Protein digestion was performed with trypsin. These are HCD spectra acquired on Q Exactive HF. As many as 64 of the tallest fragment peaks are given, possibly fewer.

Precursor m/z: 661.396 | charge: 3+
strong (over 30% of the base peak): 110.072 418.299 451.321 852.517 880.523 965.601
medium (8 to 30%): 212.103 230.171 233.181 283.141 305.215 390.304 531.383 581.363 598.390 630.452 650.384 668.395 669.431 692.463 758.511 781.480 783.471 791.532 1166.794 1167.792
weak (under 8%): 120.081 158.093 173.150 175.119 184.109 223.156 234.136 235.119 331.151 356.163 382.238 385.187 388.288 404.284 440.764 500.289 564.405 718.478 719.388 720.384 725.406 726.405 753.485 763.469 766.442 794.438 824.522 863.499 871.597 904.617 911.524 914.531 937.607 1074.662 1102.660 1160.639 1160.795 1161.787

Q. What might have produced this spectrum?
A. {"[+304.2071]-LYSLALHPNAFK[+304.2071]": 0.99}

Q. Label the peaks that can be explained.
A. immonium H 110.072 | b5 852.517 | y1 451.321 | y5 880.523 | b1 418.299 | b6 965.601 | b4 781.480 | b3 668.395 | y2 598.390 | y3 669.431 | intact tag 305.215 | y4 783.471 | internal PN 212.103 | b2 581.363 | a1 390.304 | internal PNA 283.141 | b3-H2O 650.384 | b4-H2O 763.469 | internal HP 235.119 | a4 753.485 | y5^2 440.764 | a6 937.607 | b11^2 766.442 | immonium F 120.081 | a5 824.522 | y5-NH3 863.499 | a7 1074.662 | b7 1102.660 | internal PN-CO 184.109